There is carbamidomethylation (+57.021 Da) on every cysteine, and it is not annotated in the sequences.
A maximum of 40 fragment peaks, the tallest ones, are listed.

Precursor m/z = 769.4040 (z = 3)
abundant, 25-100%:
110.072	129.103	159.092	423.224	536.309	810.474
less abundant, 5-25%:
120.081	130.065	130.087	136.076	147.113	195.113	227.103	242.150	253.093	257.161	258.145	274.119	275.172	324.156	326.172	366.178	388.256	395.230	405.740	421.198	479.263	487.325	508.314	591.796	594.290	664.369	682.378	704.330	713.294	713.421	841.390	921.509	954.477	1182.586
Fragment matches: 147.113 -> y1 +K | 275.172 -> y2 +Q | 388.256 -> y3 +I | 487.325 -> y4 +V | 713.421 -> y6 +PE | 810.474 -> y7 +P | 405.740 -> y7^2+ | 704.330 -> b6 | 841.390 -> b7 +H | 421.198 -> b7^2+ | 954.477 -> b8 +I | 1182.586 -> b10 +LD | 591.796 -> b10^2+ | 129.103 -> y1-H2O | 130.087 -> y1-NH3 | 257.161 -> y2-H2O | 258.145 -> y2-NH3 | 921.509 -> y8-NH3 | 195.113 -> PP internal | 227.103 -> PE internal | 242.150 -> IQ internal | 253.093 -> DH internal | 324.156 -> PPE internal | 326.172 -> PEV internal | 366.178 -> IDH internal | 423.224 -> PPEV internal | 479.263 -> IDHI internal | 536.309 -> PPEVI internal | 664.369 -> PPEVIQ internal | 110.072 -> Imm-H | 159.092 -> Imm-W
Matches:
#1 KTMDIDHILDWQPPEVIQK | 0.99
Modified residues: none | Calculated monoisotopic mass: 2305.1777 Da | Mass error: +5.4 ppm | Intensity explained: 85% | Cleavages seen: 10 of 18 | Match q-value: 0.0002 | Protein match: SEC14-like 3 (S. cerevisiae) (Sec14l3, Q5SQ27) | Residues: 64-82 | Measured neutral mass: 2305.190 Da | Order taken from the database: K1-D6, L9-D10, W11-Q12, P14-E15

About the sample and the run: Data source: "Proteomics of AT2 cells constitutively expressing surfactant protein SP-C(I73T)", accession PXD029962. Sample: Mus musculus. Proteomic comparison of isolated lung alveolar type 2 cells from postnatal day 21 mice. Mice carry the surfactant protein C I73T knock-in mutation, with or without AT2-specific Emc3 deletion, and are compared with controls. The aim is to see how Emc3 loss changes the proteome altered by the mutation. Sample conditions: strain: C57BL/6J; material: isolated lung alveolar type 2 cells; genotype: wild type (WT/CreERT). The protein sample was treated with trypsin for digestion. Instrument used: Q Exactive HF. Fragmentation used: HCD.